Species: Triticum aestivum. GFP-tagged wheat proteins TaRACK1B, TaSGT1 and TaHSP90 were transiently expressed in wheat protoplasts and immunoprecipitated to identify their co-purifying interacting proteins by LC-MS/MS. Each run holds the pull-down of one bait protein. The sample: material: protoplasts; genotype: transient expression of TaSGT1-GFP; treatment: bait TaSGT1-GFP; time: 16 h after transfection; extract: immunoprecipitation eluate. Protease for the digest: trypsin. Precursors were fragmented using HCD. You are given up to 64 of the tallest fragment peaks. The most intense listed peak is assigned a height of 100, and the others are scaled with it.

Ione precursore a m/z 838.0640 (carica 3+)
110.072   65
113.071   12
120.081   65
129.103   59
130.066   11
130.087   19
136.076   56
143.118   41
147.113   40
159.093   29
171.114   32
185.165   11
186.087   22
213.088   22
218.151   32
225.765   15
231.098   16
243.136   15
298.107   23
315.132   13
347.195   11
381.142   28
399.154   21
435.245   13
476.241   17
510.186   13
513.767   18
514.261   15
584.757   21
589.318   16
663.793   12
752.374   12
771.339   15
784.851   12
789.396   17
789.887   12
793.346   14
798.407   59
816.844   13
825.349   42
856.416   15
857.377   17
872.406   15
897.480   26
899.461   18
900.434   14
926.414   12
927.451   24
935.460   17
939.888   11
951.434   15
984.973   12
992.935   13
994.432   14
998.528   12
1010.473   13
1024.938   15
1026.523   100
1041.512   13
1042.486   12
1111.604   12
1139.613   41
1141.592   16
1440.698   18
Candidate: QGETEVSGFHNWIQFYLEEAK (0.99)
Modifications: none; Monoisotopic mass: 2511.1707 Da; Error: -0.2 ppm; Bond coverage: 12 of 20; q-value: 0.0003; Precursor neutral mass: 2511.170 Da; Order taken from the database: Q1-G2, T4-F9, N11-I13
Peak labels: immonium H (110.072); immonium F (120.081); y1-H2O (129.103); y1-NH3 (130.087); immonium Y (136.076); y1 (147.113); immonium W (159.093); b2 (186.087); y2 (218.151); b3-NH3 (298.107); b3 (315.132); y3 (347.195); b4-NH3 (399.154); y4 (476.241); y8++ (514.261); b11-H2O++ (584.757); y5 (589.318); y6 (752.374); y12++ (789.396); b15-NH3++ (872.406); y7 (899.461); y8-NH3 (1010.473); y11 (1440.698)